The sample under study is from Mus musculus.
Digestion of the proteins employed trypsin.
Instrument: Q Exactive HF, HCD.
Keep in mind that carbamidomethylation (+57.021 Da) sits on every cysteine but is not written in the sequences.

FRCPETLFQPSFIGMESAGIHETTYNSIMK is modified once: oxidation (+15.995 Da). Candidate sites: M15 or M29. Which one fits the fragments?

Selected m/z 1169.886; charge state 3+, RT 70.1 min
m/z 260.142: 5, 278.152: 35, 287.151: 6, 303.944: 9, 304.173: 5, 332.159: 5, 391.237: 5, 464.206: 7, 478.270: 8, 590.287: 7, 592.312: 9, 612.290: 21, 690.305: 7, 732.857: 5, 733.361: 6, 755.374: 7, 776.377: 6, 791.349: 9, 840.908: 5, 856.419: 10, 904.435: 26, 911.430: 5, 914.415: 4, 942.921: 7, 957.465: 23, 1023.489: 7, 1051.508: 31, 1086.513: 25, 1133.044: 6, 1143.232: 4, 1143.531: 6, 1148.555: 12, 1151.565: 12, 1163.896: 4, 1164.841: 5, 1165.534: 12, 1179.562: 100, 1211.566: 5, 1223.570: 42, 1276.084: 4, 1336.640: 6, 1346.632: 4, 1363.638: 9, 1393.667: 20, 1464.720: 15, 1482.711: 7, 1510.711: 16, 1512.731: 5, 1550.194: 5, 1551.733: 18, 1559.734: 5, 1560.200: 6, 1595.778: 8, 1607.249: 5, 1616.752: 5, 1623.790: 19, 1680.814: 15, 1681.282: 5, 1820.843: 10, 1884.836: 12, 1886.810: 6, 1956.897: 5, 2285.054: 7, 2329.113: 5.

The location is M15: FRCPETLFQPSFIGM[Oxidation]ESAGIHETTYNSIMK. y2+ at 278.152, y9+ at 1086.513 and y10+ at 1223.570 can be explained by M15 but not by M29.

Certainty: 0.99
Annotation: 278.152: y2+ | 391.237: y3+ | 478.270: y4+ | 592.312: y5+ | 755.374: y6+ | 856.419: y7+ | 957.465: y8+ | 1086.513: y9+ | 1223.570: y10+ | 612.290: y10++ | 1336.640: y11+ | 1393.667: y12+ | 1464.720: y13+ | 732.857: y13++ | 1551.733: y14+ | 776.377: y14++ | 1884.836: y17+ | 942.921: y17++ | 2329.113: y21+ | 304.173: b2+ | 464.206: b3+ | 690.305: b5+ | 791.349: b6+ | 904.435: b7+ | 1051.508: b8+ | 1179.562: b9+ | 590.287: b9++ | 1363.638: b11+ | 1510.711: b12+ | 1623.790: b13+ | 1680.814: b14+ | 840.908: b14++ | 914.415: b15++ | 1956.897: b16+ | 2285.054: b20+ | 1211.566: b21++ | 1276.084: b22++ | 1681.282: b29++ | 260.142: y2-H2O+ | 1820.843: y17-CH4SO+ | 287.151: b2-NH3+ | 1346.632: b11-NH3+ | 1550.194: b27-H2O++ | 1607.249: b28-NH3++ | 1151.565: a9+ | 1482.711: a12+ | 1148.555: precursor-CH4SO+++ | 1163.896: precursor-H2O+++ | 332.159: int. PSF | 733.361: y13++ isotope